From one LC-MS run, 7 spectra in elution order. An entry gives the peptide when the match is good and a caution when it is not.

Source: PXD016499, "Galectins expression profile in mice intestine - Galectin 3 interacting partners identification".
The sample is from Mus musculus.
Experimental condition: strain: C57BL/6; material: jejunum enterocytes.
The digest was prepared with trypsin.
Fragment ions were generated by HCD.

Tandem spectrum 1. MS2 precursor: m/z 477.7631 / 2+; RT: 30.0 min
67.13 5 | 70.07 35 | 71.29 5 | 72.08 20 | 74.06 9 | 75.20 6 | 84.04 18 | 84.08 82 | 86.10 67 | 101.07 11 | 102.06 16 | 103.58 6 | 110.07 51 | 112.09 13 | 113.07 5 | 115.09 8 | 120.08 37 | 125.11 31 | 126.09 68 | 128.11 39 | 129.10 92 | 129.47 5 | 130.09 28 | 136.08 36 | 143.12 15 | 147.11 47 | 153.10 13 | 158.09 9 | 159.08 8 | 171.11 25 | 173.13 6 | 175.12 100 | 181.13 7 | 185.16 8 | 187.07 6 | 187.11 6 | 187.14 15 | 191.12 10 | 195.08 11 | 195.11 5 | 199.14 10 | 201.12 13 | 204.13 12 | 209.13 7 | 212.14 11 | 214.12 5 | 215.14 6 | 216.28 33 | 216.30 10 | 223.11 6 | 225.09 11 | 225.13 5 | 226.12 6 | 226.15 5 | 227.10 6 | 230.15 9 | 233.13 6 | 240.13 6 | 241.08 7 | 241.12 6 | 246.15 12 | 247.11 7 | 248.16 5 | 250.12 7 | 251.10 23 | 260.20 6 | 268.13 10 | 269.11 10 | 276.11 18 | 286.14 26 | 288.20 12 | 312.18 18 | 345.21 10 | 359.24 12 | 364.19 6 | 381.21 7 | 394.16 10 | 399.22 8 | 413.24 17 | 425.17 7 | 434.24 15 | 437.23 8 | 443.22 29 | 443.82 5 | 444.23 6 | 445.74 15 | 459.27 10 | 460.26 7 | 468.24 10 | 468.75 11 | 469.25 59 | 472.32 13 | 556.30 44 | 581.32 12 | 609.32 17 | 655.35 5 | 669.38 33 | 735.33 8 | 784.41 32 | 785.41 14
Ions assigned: [(175.12, "y1 +R"), (312.18, "y2 +H"), (443.22, "y3 +M"), (556.30, "y4 +L"), (669.38, "y5 +I"), (784.41, "y6 +D"), (171.11, "b1 +(+42.01)-K"), (286.14, "b2 +D"), (399.22, "b3 +I"), (158.09, "y1-NH3"), (268.13, "b2-H2O"), (269.11, "b2-NH3"), (381.21, "b3-H2O"), (143.12, "a1"), (468.75, "parent-H2O²⁺"), (469.25, "parent-NH3²⁺"), (84.08, "imm(K-NH3)"), (86.10, "imm(L/I)"), (110.07, "imm(H)"), (112.09, "imm(R-NH3)")]
Candidates, best first:
1. (+42.01)-KDILMHR (prob. 90%)

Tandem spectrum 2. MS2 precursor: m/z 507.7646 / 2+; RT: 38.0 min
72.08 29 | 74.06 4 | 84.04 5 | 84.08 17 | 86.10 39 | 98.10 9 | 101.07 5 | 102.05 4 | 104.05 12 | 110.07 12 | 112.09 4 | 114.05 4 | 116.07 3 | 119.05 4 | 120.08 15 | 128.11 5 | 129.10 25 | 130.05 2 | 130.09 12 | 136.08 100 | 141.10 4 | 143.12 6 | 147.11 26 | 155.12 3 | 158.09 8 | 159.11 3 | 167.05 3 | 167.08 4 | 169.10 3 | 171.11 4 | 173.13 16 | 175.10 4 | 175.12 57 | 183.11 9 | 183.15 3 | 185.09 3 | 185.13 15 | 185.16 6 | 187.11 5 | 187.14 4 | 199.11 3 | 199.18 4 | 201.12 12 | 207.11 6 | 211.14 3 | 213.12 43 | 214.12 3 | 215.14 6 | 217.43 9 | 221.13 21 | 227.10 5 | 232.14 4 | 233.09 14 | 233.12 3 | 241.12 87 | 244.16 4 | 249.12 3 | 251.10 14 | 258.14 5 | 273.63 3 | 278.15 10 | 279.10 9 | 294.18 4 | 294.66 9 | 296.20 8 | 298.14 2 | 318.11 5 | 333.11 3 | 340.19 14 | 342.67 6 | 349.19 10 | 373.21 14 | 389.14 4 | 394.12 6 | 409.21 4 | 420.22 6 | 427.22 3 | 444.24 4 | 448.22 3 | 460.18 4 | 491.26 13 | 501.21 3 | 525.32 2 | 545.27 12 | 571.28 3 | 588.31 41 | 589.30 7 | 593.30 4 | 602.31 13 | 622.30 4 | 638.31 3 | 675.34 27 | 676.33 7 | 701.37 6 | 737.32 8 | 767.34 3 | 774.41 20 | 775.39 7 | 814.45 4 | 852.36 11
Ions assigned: [(175.12, "y1 +R"), (491.26, "y4 +TSQ"), (588.31, "y5 +P"), (294.66, "y5²⁺"), (675.34, "y6 +S"), (774.41, "y7 +V"), (241.12, "b2 +(+26.02)-VD"), (340.19, "b3 +V"), (427.22, "b4 +S"), (158.09, "y1-NH3"), (571.28, "y5-NH3"), (409.21, "b4-H2O"), (98.10, "a1"), (213.12, "a2"), (72.08, "imm(V)"), (74.06, "imm(T)"), (84.04, "imm(Q-NH3)"), (101.07, "imm(Q)"), (112.09, "imm(R-NH3)")]
Candidates, best first:
1. (+26.02)-VDVSPTSQR (prob. 85%)

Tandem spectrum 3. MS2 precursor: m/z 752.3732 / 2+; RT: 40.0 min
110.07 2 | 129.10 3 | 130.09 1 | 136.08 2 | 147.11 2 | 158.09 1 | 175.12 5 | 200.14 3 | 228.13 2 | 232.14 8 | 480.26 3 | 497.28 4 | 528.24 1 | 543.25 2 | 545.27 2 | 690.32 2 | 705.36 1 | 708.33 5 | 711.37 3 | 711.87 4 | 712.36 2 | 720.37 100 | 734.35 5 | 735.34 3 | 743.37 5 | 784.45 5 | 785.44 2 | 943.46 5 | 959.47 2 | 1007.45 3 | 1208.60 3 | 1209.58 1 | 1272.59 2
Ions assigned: [(175.12, "y1 +R"), (232.14, "y2 +G"), (545.27, "y5 +PSE"), (1007.45, "y9"), (497.28, "b4"), (959.47, "b8"), (1272.59, "b11 +PSE"), (158.09, "y1-NH3"), (528.24, "y5-NH3"), (943.46, "y9-CH4SO"), (480.26, "b4-NH3"), (1208.60, "b11-CH4SO"), (720.37, "parent-CH4SO²⁺"), (743.37, "parent-H2O²⁺")]
Candidates, best first:
1. (+26.02)-LSNRPAFM(+15.99)PSEGR (prob. 35%)

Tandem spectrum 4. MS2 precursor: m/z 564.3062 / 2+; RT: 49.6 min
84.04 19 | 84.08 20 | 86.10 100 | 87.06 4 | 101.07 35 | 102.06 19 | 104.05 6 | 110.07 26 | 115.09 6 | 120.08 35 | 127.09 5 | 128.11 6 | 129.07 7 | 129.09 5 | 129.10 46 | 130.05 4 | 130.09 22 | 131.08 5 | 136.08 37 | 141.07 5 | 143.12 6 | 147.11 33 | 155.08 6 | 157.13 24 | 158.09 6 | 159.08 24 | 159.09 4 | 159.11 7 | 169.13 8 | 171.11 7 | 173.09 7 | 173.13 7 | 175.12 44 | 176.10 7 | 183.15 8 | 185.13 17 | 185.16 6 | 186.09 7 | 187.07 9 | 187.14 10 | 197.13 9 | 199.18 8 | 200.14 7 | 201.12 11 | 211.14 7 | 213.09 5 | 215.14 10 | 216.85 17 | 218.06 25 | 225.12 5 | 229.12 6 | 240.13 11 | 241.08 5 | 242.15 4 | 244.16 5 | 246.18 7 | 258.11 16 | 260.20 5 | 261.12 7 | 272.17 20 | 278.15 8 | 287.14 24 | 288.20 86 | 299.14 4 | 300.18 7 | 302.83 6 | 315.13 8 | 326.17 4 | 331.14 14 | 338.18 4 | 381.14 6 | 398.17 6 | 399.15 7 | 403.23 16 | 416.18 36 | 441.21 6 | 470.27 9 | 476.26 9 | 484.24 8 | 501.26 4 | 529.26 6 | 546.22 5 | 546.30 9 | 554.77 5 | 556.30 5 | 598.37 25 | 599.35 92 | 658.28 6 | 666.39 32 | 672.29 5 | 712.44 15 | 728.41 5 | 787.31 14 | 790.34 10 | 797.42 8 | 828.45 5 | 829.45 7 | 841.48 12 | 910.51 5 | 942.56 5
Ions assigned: [(175.12, "y1 +R"), (288.20, "y2 +L"), (403.23, "y3 +N(+0.98)"), (599.35, "y5 +PV"), (300.18, "y5²⁺"), (712.44, "y6 +I"), (841.48, "y7 +E"), (159.08, "b2 +TG"), (287.14, "b3 +Q"), (416.18, "b4 +E"), (529.26, "b5 +I"), (158.09, "y1-NH3"), (476.26, "y8-H2O²⁺"), (141.07, "b2-H2O"), (398.17, "b4-H2O"), (399.15, "b4-NH3"), (131.08, "a2"), (501.26, "a5"), (315.13, "int GQE"), (84.04, "imm(E-H2O)"), (86.10, "imm(L/I)"), (101.07, "imm(Q)"), (102.06, "imm(E)")]
Candidates, best first:
1. TGQEIPVN(+0.98)LR (prob. 99%)

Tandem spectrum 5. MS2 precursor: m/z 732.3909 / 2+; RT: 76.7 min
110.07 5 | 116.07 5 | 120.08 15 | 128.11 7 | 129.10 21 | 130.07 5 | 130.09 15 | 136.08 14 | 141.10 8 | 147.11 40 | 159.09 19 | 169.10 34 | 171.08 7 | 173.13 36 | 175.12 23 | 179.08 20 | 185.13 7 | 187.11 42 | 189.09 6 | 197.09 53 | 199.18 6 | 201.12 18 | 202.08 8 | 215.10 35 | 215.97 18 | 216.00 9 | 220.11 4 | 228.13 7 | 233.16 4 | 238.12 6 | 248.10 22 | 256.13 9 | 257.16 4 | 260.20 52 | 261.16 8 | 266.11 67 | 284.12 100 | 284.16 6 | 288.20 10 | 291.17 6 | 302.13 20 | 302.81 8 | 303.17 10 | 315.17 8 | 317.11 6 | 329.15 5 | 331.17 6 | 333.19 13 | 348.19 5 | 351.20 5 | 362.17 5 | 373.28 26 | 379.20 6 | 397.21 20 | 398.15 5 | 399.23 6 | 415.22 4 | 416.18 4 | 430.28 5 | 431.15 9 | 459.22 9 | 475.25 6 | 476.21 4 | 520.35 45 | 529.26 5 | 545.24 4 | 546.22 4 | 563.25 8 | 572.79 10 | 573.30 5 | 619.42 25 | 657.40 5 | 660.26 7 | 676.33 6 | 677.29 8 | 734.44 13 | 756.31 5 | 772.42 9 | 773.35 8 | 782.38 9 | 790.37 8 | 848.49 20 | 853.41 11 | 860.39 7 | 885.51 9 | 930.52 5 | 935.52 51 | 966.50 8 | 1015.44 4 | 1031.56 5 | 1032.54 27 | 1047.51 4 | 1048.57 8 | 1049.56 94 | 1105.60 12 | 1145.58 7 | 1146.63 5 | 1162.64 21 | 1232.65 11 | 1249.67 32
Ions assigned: [(147.11, "y1 +K"), (260.20, "y2 +L"), (373.28, "y3 +I"), (520.35, "y4 +F"), (619.42, "y5 +V"), (734.44, "y6 +D"), (848.49, "y7 +N"), (935.52, "y8 +S"), (1049.56, "y9 +N"), (1162.64, "y10 +L"), (1249.67, "y11 +S"), (215.10, "b2 +(+42.01)-AT"), (302.13, "b3 +S"), (415.22, "b4 +L"), (529.26, "b5 +N"), (129.10, "y1-H2O"), (130.09, "y1-NH3"), (1031.56, "y9-H2O"), (1032.54, "y9-NH3"), (1232.65, "y11-NH3"), (197.09, "b2-H2O"), (284.12, "b3-H2O"), (397.21, "b4-H2O"), (187.11, "a2"), (171.08, "int TS-H2O"), (173.13, "int SL-CO"), (189.09, "int TS"), (201.12, "int SL"), (202.08, "int NS"), (228.13, "int LN"), (233.16, "int FI-CO"), (261.16, "int FI"), (315.17, "int SLN"), (317.11, "int SND"), (329.15, "int NDV"), (362.17, "int DVF"), (416.18, "int SNDV"), (431.15, "int NSND"), (476.21, "int NDVF"), (120.08, "imm(F)")]
Candidates, best first:
1. (+42.01)-ATSLNSNDVFILK (prob. 90%)

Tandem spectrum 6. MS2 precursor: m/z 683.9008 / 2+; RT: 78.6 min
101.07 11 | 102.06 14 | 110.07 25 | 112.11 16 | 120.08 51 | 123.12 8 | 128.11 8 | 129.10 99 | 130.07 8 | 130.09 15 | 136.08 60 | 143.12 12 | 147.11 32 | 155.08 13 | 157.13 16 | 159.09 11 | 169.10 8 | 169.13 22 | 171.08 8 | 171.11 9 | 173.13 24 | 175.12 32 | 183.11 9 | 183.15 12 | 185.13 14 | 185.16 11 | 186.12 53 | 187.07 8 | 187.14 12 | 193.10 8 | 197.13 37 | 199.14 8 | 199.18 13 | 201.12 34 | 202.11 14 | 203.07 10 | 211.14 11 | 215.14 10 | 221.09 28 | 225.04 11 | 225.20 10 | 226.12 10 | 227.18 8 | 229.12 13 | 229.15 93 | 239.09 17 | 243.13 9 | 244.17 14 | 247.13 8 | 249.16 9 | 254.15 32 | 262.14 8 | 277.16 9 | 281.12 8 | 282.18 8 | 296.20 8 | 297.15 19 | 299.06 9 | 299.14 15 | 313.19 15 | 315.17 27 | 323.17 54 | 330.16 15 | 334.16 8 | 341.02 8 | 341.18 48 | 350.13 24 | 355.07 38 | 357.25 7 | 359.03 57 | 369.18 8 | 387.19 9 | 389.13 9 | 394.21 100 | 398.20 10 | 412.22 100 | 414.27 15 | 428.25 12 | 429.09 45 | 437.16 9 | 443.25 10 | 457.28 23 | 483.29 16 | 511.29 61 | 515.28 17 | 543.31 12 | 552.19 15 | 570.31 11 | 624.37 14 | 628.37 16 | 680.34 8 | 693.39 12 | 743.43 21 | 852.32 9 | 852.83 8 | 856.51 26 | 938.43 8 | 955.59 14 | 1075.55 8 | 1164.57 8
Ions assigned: [(229.15, "y2 +PL"), (357.25, "y3 +K"), (414.27, "y4 +G"), (543.31, "y5 +E"), (743.43, "y7 +SL"), (856.51, "y8 +I"), (955.59, "y9 +V"), (197.13, "b2 +(+26.02)-LG"), (254.15, "b3 +G"), (341.18, "b4 +S"), (412.22, "b5 +A"), (511.29, "b6 +V"), (624.37, "b7 +I"), (211.14, "y2-H2O"), (323.17, "b4-H2O"), (394.21, "b5-H2O"), (693.39, "b8-H2O"), (112.11, "a1"), (169.13, "a2"), (313.19, "a4"), (483.29, "a6"), (297.15, "int EGK-H2O"), (315.17, "int EGK"), (330.16, "int SLE"), (387.19, "int SLEG"), (428.25, "int LEGK"), (443.25, "int ISLE"), (102.06, "imm(E)")]
Candidates, best first:
1. (+26.02)-LGGSAVISLEGKPL (prob. 90%)

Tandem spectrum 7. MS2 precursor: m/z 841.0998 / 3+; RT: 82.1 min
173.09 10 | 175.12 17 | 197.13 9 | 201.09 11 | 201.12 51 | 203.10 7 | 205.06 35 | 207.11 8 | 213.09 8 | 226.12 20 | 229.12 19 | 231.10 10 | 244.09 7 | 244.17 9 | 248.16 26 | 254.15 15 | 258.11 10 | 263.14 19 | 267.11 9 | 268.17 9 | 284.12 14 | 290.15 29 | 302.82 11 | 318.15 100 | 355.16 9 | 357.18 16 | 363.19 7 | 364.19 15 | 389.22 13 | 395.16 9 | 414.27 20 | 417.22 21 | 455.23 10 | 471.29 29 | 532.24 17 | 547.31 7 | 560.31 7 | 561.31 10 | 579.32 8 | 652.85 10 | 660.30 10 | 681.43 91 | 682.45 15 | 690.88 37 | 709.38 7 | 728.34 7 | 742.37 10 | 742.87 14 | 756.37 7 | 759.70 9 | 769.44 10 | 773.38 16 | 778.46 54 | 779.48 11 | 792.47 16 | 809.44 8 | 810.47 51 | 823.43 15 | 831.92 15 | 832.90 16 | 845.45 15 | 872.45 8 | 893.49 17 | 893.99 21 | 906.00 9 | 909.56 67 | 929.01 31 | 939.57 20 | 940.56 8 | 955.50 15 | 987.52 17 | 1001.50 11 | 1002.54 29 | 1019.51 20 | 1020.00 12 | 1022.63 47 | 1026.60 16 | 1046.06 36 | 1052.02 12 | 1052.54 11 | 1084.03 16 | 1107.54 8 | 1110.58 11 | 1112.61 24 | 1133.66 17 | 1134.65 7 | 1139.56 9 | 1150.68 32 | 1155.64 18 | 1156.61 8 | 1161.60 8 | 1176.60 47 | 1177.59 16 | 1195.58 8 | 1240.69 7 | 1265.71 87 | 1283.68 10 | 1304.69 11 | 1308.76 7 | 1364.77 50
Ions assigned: [(248.16, "y2 +TK"), (363.19, "y3 +D"), (547.31, "y5 +AL"), (778.46, "y14²⁺"), (893.49, "y16²⁺ +S(+27.99)D"), (929.01, "y17²⁺ +A"), (1002.54, "y18²⁺ +F"), (1046.06, "y19²⁺ +S"), (1110.58, "y20²⁺ +E"), (201.09, "b2 +EA"), (284.12, "b3-H2O"), (173.09, "a2"), (893.99, "y16²⁺ 13C")]
Candidates, best first:
1. EATESFAS(+27.99)DPILYRPVAVALDTK (prob. 40%)